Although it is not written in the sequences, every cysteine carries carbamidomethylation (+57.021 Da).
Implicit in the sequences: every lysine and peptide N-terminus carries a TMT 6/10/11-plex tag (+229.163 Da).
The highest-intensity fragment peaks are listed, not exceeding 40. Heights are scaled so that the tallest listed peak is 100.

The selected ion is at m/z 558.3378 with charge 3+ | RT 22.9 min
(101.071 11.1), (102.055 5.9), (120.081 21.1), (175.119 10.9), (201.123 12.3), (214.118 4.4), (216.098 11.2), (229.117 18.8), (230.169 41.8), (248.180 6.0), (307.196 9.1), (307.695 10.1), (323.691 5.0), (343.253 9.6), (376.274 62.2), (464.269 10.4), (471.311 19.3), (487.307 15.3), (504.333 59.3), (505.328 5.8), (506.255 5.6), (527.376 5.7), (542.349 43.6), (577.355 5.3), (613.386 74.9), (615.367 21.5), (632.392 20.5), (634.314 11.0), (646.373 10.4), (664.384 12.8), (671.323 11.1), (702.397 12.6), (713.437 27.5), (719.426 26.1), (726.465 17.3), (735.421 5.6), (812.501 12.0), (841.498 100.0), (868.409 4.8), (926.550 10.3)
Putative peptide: LQAAIDLSQQK
Certainty: 0.99
PTMs: only the fixed ones | Chemical formula: C68[13C]8H131N17[15N]2O22 | Calculated monoisotopic mass: 1671.9925 Da | Precursor error: -0.6 ppm | Share of listed intensity explained: 73% | Bonds covered: 10 of 10 | Protein match: Argininosuccinate synthase (argG, A0A5P6NDI9) | Position in protein: 330-340 | Taxon: Qipengyuania flava | Measured neutral mass: 1671.992 Da | Termini: one end was not made by the enzyme | Order taken from the database: none
Assignments: 101.071: imm(Q); 201.123: internal-LS; 216.098: internal-SQ; 229.117: internal-ID; 230.169: tag ion; 343.253: b1; 376.274: y1; 471.311: b2; 487.307: y2-NH3; 504.333: y2; 542.349: b3; 613.386: b4; 615.367: y3-NH3; 632.392: y3; 702.397: y4-NH3; 719.426: y4; 726.465: b5; 841.498: b6

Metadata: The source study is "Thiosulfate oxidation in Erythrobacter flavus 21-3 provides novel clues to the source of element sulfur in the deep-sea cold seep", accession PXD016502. Sample source (organism): Qipengyuania flava. The study asks how the cold-seep bacterium Erythrobacter flavus 21-3, which lacks the Sox complex, oxidises thiosulfate and makes zero-valent sulfur. TMT proteomics compared cells grown in 2216E medium with or without 40 mM thiosulfate, harvested at 18 h and 36 h, in three biological replicates. Candidate genes were then tested with knockout mutants. The digest was prepared with trypsin. Fragmentation by HCD; spectra measured on Q Exactive Plus.